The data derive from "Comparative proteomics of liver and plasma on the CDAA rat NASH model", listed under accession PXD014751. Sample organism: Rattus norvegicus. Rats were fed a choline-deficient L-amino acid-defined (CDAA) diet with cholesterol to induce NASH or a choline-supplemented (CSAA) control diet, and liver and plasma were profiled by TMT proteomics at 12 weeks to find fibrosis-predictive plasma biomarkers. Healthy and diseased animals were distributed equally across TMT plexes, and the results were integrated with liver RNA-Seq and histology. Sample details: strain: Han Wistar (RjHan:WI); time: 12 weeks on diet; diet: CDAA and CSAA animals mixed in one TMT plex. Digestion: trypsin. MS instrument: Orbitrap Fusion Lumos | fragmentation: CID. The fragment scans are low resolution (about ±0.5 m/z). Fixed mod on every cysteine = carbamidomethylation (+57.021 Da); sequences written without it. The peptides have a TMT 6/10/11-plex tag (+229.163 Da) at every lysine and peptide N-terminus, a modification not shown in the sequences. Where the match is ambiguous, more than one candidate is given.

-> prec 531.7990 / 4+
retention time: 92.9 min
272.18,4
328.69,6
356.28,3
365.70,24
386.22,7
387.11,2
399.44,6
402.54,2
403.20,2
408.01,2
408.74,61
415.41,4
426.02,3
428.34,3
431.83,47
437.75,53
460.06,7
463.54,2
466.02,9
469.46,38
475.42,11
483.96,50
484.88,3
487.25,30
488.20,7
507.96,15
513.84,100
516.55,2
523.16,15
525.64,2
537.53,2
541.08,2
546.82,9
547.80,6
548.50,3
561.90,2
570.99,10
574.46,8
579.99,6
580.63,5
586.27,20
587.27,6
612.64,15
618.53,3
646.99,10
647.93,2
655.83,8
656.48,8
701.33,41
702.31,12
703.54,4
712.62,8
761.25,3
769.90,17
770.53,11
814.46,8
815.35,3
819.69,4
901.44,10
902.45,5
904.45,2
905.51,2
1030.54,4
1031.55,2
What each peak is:
m/z 272.18: y2
m/z 386.22: y3
m/z 487.25: y4
m/z 586.27: y5
m/z 701.33: y6
m/z 814.46: y7
m/z 901.44: y8
m/z 1030.54: y9
m/z 415.41: b3(2+)
m/z 483.96: b4(2+)
m/z 655.83: b7(2+)
m/z 437.75: b7(3+)
m/z 769.90: b9(2+)
m/z 513.84: b9(3+)
m/z 819.69: b10(2+)
m/z 546.82: b10(3+)
m/z 570.99: y10-18(2+)
m/z 646.99: b7-18(2+)
m/z 612.64: b6(2+) or b12-18(3+)
m/z 387.11: y3+i
m/z 488.20: y4+i
m/z 587.27: y5+i
m/z 702.31: y6+i
m/z 815.35: y7+i
m/z 902.45: y8+i
m/z 1031.55: y9+i
Peptide: IKEHQESLDVTNPR
Confidence in the match: 0.99
Mods: only the fixed ones
Bonds covered: 10 of 13
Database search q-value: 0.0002
Measured neutral mass: 2123.167 Da
Residues the ladder does not order: I1-E3, P13-R14